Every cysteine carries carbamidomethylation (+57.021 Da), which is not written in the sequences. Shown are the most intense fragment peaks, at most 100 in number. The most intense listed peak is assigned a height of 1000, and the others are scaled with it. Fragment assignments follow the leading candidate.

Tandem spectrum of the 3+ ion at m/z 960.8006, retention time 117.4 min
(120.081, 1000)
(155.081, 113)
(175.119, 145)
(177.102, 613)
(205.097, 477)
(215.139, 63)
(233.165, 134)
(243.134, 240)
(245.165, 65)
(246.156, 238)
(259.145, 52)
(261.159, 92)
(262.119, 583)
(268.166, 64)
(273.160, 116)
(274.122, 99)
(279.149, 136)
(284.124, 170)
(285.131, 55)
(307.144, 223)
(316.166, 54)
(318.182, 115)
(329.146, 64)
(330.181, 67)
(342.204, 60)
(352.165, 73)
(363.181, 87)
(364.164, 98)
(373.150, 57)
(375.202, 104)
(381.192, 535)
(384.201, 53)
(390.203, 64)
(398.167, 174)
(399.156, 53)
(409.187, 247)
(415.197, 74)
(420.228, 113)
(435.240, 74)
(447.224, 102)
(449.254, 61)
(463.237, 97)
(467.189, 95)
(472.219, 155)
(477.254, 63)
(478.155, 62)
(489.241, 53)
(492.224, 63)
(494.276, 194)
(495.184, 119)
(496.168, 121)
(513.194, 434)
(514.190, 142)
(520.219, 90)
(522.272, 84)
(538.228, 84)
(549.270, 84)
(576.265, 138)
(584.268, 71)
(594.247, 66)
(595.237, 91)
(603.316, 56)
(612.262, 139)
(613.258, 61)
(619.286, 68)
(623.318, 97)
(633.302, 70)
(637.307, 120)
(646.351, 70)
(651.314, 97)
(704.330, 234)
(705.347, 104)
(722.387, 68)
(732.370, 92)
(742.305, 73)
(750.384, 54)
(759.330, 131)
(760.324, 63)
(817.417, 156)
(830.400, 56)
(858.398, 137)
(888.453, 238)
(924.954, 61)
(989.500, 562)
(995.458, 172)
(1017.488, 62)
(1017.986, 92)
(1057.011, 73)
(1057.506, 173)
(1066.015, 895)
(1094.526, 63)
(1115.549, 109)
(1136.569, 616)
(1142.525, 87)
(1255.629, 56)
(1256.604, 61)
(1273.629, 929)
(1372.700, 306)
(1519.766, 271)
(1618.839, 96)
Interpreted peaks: [(175.119, "y1"), (246.156, "y2"), (375.202, "y3"), (489.241, "y4"), (704.330, "y6"), (817.417, "y7"), (888.453, "y8"), (989.500, "y9"), (1136.569, "y10"), (1273.629, "y11"), (1372.700, "y12"), (1519.766, "y13"), (1618.839, "y14"), (1017.488, "y18++"), (1066.015, "y19++"), (1115.549, "y20++"), (205.097, "b2"), (262.119, "b3"), (409.187, "b4"), (522.272, "b5"), (651.314, "b6"), (750.384, "b7"), (472.219, "y4-NH3"), (1255.629, "y11-H2O"), (1256.604, "y11-NH3"), (1057.011, "y19-H2O++"), (1057.506, "y19-NH3++"), (633.302, "b6-H2O"), (732.370, "b7-H2O"), (177.102, "a2"), (381.192, "a4"), (494.276, "a5"), (623.318, "a6"), (722.387, "a7"), (155.081, "int(PG)"), (215.139, "int(IE-CO)"), (233.165, "int(FI-CO)"), (243.134, "int(IE)"), (261.159, "int(FI)"), (284.124, "int(PGE)"), (318.182, "int(GFI)"), (329.146, "int(NDV)"), (342.204, "int(IEV)"), (352.165, "int(FGF)"), (384.201, "int(FVH)"), (390.203, "int(FIE)"), (398.167, "int(PGEN)"), (447.224, "int(GFIE)"), (513.194, "int(PGEND)"), (612.262, "int(PGENDV)"), (120.081, "F immonium"), (1017.986, "y18++ isotope")]
Best match: GFGFIEVPGENDVFVHFTAIQSNEAR - 99%
Monoisotopic mass: 2879.3879 Da
Precursor mass error: -2.7 ppm
Intensity explained: 74%
Backbone bonds with an ion: 20 of 25
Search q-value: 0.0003
Residues whose order the peaks leave open: G1-F2, G9-D12, Q21-S22

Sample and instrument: The sample: organism: Clostridium kluyveri-dominated enrichment culture; material: cell pellet; medium: mineral medium. Protein cleavage by trypsin. Fragmentation: HCD; instrument: Q Exactive.